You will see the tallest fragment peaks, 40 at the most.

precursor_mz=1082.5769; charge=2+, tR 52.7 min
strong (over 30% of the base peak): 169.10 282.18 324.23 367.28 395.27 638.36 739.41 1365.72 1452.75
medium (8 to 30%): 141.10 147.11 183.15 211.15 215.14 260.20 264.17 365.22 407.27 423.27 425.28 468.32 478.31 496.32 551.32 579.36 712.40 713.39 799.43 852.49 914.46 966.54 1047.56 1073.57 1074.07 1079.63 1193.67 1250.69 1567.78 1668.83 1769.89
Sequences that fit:
#1 APILTTDSN[+0.9840]GNLNITSQYIK (prob. 99%)
Mods: deamidation on N9
Elemental formula: C94H154N24O34
Explained intensity: 95%
Organism: Leuconostoc gelidum
Measured neutral mass: 2163.139 Da
Fragment matches: 282.18 is b3, 395.27 is b4, 169.10 is b2, 739.41 is y6, 367.28 is a4, 324.23 is PIL internal, 638.36 is y5, 1452.75 is y13, 1365.72 is y12, 1250.69 is y11, 496.32 is b5, 1668.83 is y15, 141.10 is a2, 1769.89 is y16, 423.27 is y3, 966.54 is y8, 712.40 is b7, 183.15 is PI-CO internal, 1074.07 is parent-NH3++, 478.31 is b5-H2O, 211.15 is PI internal, 1567.78 is y14, 260.20 is y2, 147.11 is y1, 852.49 is y7, 579.36 is b6-H2O, 551.32 is y4, 1073.57 is parent-H2O++, 264.17 is b3-H2O, 914.46 is b9, 1079.63 is y9, 1193.67 is y10, 799.43 is b8, 425.28 is PILT internal, 468.32 is a5, 215.14 is LT internal

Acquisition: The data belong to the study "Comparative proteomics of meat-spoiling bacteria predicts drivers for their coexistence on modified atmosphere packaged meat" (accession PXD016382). Recorded for this sample: material: bacterial cells; medium: meat simulation medium; time: exponential growth phase. Peptides were produced with trypsin as the protease. These are HCD spectra acquired on Q Exactive HF-X.